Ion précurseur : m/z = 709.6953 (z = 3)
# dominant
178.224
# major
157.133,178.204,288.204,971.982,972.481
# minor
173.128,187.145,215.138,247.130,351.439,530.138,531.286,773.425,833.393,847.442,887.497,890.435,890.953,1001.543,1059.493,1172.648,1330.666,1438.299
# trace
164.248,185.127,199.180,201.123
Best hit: AIYSSFKDDVDLK[GG]QDLR
Confidence in the match: 90%
Precursor error: -0.2 ppm | Protein's organism: Homo sapiens | Precursor neutral mass: 2126.064 Da | Residues the ladder does not order: A1-I2, S4-K7, D8-V10, D11-L12, Q14-D15, L16-R17
Fragment matches: y2 at 288.204, y4 at 531.286, y5 at 773.425, y7 at 1001.543, y10 at 1330.666, y14^2+ at 890.435, y15^2+ at 971.982, b2 at 185.127, a2 at 157.133, y15^2+ isotope at 972.481

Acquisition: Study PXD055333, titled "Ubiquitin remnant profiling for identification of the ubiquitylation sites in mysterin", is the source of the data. The sample was sourced from Homo sapiens. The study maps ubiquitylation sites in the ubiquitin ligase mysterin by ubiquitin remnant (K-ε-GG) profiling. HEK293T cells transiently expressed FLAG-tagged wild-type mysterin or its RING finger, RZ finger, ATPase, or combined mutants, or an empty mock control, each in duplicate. Sample details: strain: HEK293T; material: cells; genotype: mysterin RING finger mutant (H4014N) overexpression; extract: K-ε-GG ubiquitin remnant peptide enrichment. The digest was prepared with trypsin. Spectra were recorded on Orbitrap Fusion Lumos using HCD fragmentation.